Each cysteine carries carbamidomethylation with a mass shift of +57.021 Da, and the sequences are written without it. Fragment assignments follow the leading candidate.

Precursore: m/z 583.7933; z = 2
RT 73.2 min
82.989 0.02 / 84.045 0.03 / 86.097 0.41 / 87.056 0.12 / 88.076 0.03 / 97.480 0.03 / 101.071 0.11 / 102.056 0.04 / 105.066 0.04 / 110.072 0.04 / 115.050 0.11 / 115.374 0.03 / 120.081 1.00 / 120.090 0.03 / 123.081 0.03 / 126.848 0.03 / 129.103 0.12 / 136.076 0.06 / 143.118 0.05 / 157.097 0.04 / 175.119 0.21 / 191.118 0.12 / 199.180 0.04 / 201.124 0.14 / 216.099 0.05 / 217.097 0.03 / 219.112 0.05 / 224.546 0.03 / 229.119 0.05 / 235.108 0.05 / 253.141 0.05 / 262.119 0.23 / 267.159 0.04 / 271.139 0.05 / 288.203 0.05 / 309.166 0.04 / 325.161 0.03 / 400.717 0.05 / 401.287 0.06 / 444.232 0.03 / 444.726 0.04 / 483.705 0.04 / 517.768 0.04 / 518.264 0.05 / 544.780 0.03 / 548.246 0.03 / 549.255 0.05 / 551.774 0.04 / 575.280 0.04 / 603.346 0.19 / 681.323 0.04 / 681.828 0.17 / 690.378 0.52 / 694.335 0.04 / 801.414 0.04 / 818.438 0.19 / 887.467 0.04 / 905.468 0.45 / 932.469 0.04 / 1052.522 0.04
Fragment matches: y1 = 175.12, y2 = 288.20, y3 = 401.29, y5 = 603.35, y6 = 690.38, y7 = 818.44, y8 = 905.47, b1 = 115.05, b2 = 262.12, y7-NH3 = 801.41, y7-H2O^2+ = 400.72, y8-H2O = 887.47, y8-H2O^2+ = 444.23, y8-NH3^2+ = 444.73, y9-H2O^2+ = 517.77, y9-NH3^2+ = 518.26, a1 = 87.06, prec-NH3^2+ = 575.28, internal-DL-CO = 201.12, internal-SQ = 216.10, internal-FS-H2O = 217.10, internal-DL = 229.12, internal-FS = 235.11, imm(Q-NH3) = 84.05, imm(L/I) = 86.10, imm(Q) = 101.07, imm(F) = 120.08
Suggested sequence: [Carbamyl]-AFSQSSDLIR (almost certain, 99%)
Elemental formula: C49H79N15O18; Mass error: -0.6 ppm; Explained intensity: 74%; From protein: Zinc finger protein 768 (ZNF768, Q9H5H4); Residues whose order the peaks leave open: S6-D7

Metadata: Taxon: Homo sapiens. Recorded for this sample: strain: U2OS; extract: His10-SUMO-2 conjugate purification (denaturing). Protein cleavage by trypsin. Fragmentation = HCD.